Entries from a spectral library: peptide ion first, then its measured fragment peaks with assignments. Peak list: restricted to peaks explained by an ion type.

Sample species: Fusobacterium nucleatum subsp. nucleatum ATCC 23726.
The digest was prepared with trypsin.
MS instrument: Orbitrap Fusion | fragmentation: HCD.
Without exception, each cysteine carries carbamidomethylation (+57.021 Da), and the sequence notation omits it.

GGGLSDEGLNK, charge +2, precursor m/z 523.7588
(115.050, 0.10) b2+
(129.103, 0.64) y1-H2O+
(130.086, 0.18) y1-NH3+
(147.113, 0.42) y1+
(172.072, 0.20) b3+
(240.135, 0.17) internal-GLS-H2O
(244.133, 0.09) y2-NH3+
(258.148, 0.40) internal-GLS
(261.157, 0.36) y2+
(389.134, 0.09) internal-SDEG
(431.264, 0.21) y4+
(560.304, 0.27) y5+
(675.333, 0.24) y6+
(762.366, 1.00) y7+
Certainty: 99%